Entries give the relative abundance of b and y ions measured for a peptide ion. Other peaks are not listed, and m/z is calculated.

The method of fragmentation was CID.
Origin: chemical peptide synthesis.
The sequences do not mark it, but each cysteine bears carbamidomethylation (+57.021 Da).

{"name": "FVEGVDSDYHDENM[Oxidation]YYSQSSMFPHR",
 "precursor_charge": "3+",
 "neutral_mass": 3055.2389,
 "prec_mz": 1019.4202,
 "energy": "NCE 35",
 "peak_list": [[312.178, 6, "y2"], [376.187, 4, "b3"], [409.231, 53, "y3"], [433.208, 6, "b4"], [495.235, 3, "y8^2"], [532.277, 6, "b5"], [538.751, 9, "y9^2"], [556.299, 41, "y4"], [575.246, 2, "b10^2"], [620.282, 13, "y10^2"], [647.304, 7, "b6"], [687.340, 19, "y5"], [697.281, 3, "b12^2"], [701.814, 3, "y11^2"], [734.336, 5, "b7"], [754.302, 5, "b13^2"], [774.372, 37, "y6"], [775.332, 17, "y12^2"], [827.820, 10, "b14^2"], [832.353, 10, "y13^2"], [849.362, 8, "b8"], [861.404, 47, "y7"], [896.875, 9, "y14^2"], [909.352, 10, "b15^2"], [954.388, 12, "y15^2"], [989.462, 26, "y8"], [990.883, 25, "b16^2"], [1012.426, 2, "b9"], [1034.399, 4, "b17^2"], [1076.494, 59, "y9"], [1098.429, 6, "b18^2"], [1104.449, 32, "y17^2"], [1141.945, 7, "b19^2"], [1149.485, 5, "b10"], [1161.963, 6, "y18^2"], [1185.461, 4, "b20^2"], [1205.479, 44, "y19^2"], [1239.557, 27, "y10"], [1250.981, 13, "b21^2"], [1262.992, 100, "y20^2"], [1264.512, 49, "b11"], [1312.526, 19, "y21^2"], [1324.515, 24, "b22^2"], [1341.037, 57, "y22^2"], [1373.041, 3, "b23^2"], [1393.554, 9, "b12"], [1402.621, 7, "y11"], [1405.558, 76, "y23^2"], [1441.571, 22, "b24^2"], [1455.093, 2, "y24^2"], [1507.597, 5, "b13"], [1549.656, 3, "y12"], [1654.633, 5, "b14"], [1663.699, 2, "y13"], [1792.742, 1, "y14"], [1817.696, 6, "b15"], [1980.759, 3, "b16"]]}

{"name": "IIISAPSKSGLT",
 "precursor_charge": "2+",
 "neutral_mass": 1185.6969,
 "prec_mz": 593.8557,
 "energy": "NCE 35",
 "peak_list": [[227.175, 10, "b2"], [340.259, 6, "b3"], [427.292, 4, "b4"], [477.785, 3, "b10^2"], [480.772, 37, "y10^2"], [498.329, 35, "b5"], [505.298, 1, "y5"], [534.327, 23, "b11^2"], [689.383, 100, "y7"], [760.420, 10, "y8"], [810.508, 2, "b8"], [847.452, 23, "y9"], [897.540, 1, "b9"], [954.562, 9, "b10"], [960.536, 26, "y10"], [1067.646, 11, "b11"]]}

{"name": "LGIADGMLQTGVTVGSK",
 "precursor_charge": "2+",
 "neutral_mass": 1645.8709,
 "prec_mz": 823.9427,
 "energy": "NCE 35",
 "peak_list": [[284.197, 5, "b3"], [291.166, 21, "y3"], [355.234, 5, "b4"], [374.714, 2, "y8^2"], [390.235, 12, "y4"], [470.261, 17, "b5"], [491.282, 45, "y5"], [527.282, 8, "b6"], [589.316, 2, "y12^2"], [590.351, 11, "y6"], [647.372, 59, "y7"], [658.323, 26, "b7"], [682.348, 21, "y14^2"], [738.890, 10, "y15^2"], [748.420, 100, "y8"], [767.401, 4, "y16^2"], [771.407, 27, "b8"], [876.479, 82, "y9"], [899.466, 27, "b9"], [989.563, 97, "y10"], [1000.513, 21, "b10"], [1057.535, 5, "b11"], [1120.603, 20, "y11"], [1156.603, 27, "b12"], [1177.625, 70, "y12"], [1257.651, 9, "b13"], [1292.651, 48, "y13"], [1356.719, 17, "b14"], [1363.689, 14, "y14"], [1413.741, 3, "b15"], [1500.773, 2, "b16"]]}

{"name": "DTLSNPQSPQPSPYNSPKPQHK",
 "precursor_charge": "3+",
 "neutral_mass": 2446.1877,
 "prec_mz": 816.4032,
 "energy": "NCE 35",
 "peak_list": [[330.166, 2, "b3"], [417.198, 2, "b4"], [468.257, 1, "y8^2"], [509.283, 1, "y4"], [531.241, 2, "b5"], [598.315, 2, "y10^2"], [628.294, 1, "b6"], [690.357, 17, "y12^2"], [754.386, 1, "y13^2"], [756.352, 2, "b7"], [802.913, 31, "y14^2"], [843.384, 5, "b8"], [846.429, 18, "y15^2"], [910.458, 2, "y16^2"], [958.984, 100, "y17^2"], [1016.006, 15, "y18^2"], [1059.522, 14, "y19^2"], [1068.496, 2, "b10"], [1116.064, 2, "y20^2"]]}

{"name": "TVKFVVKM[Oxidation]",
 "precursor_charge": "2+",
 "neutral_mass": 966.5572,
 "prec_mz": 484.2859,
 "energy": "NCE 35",
 "peak_list": [[166.053, 21, "y1"], [201.123, 8, "b2"], [294.148, 15, "y2"], [329.218, 4, "b3"], [384.228, 100, "y6^2"], [393.217, 15, "y3"], [401.763, 5, "b7^2"], [433.762, 19, "y7^2"], [476.287, 14, "b4"], [492.285, 10, "y4"], [575.355, 14, "b5"], [639.353, 52, "y5"], [674.424, 21, "b6"], [767.448, 37, "y6"], [802.519, 26, "b7"]]}